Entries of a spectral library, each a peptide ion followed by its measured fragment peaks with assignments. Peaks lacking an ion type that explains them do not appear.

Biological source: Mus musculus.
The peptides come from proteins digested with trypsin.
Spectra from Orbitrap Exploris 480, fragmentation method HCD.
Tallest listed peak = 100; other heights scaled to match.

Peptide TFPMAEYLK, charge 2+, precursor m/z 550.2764
{120.081, 88}(Imm-F) {129.102, 42}(y1-18) {130.086, 16}(y1-17) {136.076, 37}(Imm-Y) {147.113, 28}(y1) {221.128, 100}(a2) {249.124, 8}(b2) {260.196, 9}(y2)
{364.151, 11}(int(AEY)) {423.264, 12}(y3) {426.221, 23}(y7(2+)) {429.178, 20}(int(PMAE)) {592.240, 16}(int(PMAEY)) {623.341, 26}(y5) {754.378, 31}(y6) {851.432, 36}(y7)
Probability: 99%

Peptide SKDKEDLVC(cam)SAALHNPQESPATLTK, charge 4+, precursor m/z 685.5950
{110.071, 62}(Imm-H) {129.102, 96}(y1-18) {130.086, 14}(y1-17) {133.043, 36}(Imm-C(cam)) {147.113, 28}(y1) {216.134, 16}(b2) {226.118, 15}(int(PQ)) {248.161, 32}(y2)
{251.149, 17}(int(LH)) {252.108, 23}(int(HN)) {352.166, 14}(b6(2+)) {390.143, 14}(int(C(cam)SAA)) {408.708, 25}(b7(2+)) {436.232, 16}(int(ALHN)) {458.243, 16}(b8(2+)) {536.289, 24}(y10(2+))
{630.382, 56}(y6) {661.837, 17}(y12(2+)) {703.322, 29}(b6) {717.415, 31}(y7) {789.416, 20}(y15(2+)) {816.409, 70}(b7) {824.422, 14}(y16-17(2+)) {832.931, 35}(y16(2+))
{834.901, 13}(b15(2+)) {846.459, 30}(y8) {904.434, 16}(y17-17(2+)) {912.948, 47}(y17(2+)) {915.478, 42}(b8) {1071.567, 100}(y10) {1185.611, 32}(y11) {1322.670, 15}(y12)
Probability: 99%